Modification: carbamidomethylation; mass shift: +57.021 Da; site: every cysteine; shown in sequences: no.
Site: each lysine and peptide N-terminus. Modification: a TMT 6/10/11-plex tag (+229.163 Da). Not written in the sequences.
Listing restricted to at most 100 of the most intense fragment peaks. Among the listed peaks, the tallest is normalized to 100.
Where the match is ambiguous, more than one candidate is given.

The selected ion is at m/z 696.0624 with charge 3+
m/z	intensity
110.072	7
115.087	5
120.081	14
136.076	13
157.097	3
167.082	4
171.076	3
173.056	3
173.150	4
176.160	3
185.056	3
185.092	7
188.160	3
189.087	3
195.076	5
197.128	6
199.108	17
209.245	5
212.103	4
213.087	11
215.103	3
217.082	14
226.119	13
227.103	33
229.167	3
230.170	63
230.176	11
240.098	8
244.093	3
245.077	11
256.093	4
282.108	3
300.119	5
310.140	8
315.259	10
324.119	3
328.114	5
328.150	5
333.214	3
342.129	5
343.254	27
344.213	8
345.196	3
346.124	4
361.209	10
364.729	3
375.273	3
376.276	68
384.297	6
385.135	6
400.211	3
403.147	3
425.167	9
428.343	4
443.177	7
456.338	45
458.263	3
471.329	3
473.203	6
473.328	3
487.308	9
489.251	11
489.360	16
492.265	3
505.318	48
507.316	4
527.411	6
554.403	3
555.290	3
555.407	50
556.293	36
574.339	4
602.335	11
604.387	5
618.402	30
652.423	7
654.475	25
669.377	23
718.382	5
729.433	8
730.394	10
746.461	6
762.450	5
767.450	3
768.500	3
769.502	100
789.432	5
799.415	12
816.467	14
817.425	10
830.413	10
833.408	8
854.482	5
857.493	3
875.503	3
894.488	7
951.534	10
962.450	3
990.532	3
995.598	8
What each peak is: 376.276: y1; 505.318: y2; 618.402: y3; 746.461: y4; 875.503: y5; 990.532: y6; 343.254: b1; 456.338: b2; 555.407: b3; 654.475: b4; 769.502: b5; 995.598: b7; 487.308: y2-H2O; 729.433: y4-NH3; 857.493: y5-H2O; 315.259: a1; 428.343: a2; 527.411: a3; 185.092: internal DP-CO; 189.087: internal TD-CO; 199.108: internal PE-CO; 213.087: internal DP; 215.103: internal VD; 217.082: internal TD; 227.103: internal PE; 245.077: internal DE; 310.140: internal PET-H2O; 324.119: internal DPE-H2O; 328.114: internal ETD-H2O; 328.150: internal PET; 342.129: internal DPE; 346.124: internal ETD; 443.177: internal DPET; 230.170: tag ion
Candidate sequences:
#1 LLVVDPETDEQLQ[Deamidated]K, probability 99%
Modified residues: deamidation on Q13; Chemical formula: C87[13C]8H158N18[15N]2O31; Precursor error: +2.0 ppm; Explained intensity: 60%; Cleavages seen: 12 of 13; Order taken from the database: P6-E7

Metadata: The sample material stems from Homo sapiens. Sample details: run type: fraction series; material: cells; fraction: 3. The sample was digested using trypsin. Note that the data were acquired on Q Exactive HF with HCD fragmentation.